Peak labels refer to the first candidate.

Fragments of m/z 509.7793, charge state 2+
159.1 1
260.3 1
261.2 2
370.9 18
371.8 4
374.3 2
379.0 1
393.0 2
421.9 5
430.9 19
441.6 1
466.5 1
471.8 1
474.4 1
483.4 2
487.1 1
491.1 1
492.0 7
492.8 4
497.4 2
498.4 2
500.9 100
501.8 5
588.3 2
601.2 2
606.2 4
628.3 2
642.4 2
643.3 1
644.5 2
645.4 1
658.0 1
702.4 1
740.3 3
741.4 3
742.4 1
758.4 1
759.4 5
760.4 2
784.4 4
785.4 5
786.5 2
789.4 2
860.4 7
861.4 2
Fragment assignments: 261.2 y2 +NK; 374.3 y3 +L; 759.4 y7; 860.4 y8 +T; 740.3 b8-H2O; 430.9 y8++ or b5; 500.9 precursor-H2O++; 760.4 y7 M+1; 861.4 y8 M+1
Best hit: SATGNTLLNK
P(correct): 99%
Mods: none; Precursor mass error: -1.4 ppm; Intensity explained: 60%; Cleavages seen: 4 of 9; Species: Magallana gigas; Measured neutral mass: 1017.544 Da

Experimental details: Taxonomy: Magallana gigas. The sample: material: gill mitochondria; extract: phosphoprotein-enriched mitochondrial proteins. enzyme=trypsin. MS2 resolution: low (0.5 m/z tolerance).